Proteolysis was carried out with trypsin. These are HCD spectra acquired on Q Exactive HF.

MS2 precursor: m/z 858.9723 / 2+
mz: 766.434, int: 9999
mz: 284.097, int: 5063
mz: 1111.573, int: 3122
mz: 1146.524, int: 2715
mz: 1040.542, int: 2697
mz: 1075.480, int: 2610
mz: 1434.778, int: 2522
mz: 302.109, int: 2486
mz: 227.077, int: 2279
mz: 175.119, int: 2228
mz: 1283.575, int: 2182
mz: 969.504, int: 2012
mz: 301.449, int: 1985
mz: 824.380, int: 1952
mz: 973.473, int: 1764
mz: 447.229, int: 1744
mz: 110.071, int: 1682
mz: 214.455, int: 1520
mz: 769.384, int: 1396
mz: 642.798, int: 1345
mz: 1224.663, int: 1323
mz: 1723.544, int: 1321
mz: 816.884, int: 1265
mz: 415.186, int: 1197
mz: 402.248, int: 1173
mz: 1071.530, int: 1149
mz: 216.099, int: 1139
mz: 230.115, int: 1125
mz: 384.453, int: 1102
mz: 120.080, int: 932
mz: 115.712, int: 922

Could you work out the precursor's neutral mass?
That works out to 1715.930 Da: (m/z − 1.00728) × 2.

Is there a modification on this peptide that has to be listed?
None to report.

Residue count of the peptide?
Residue count: 17.

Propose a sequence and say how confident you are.
1. NAPPLLAASLAHEAVSR (prob. 0.99)

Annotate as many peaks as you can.
110.071 [imm H], 175.119 [y_1], 766.434 [y_15++], 769.384 [y_7], 969.504 [y_9], 1040.542 [y_10], 1111.573 [y_11], 1224.663 [y_12], 1434.778 [y_14]

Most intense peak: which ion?
At m/z 766.434: y_15++, corresponding to the last 15 residues (PPLLAASLAHEAVSR), charge 2+.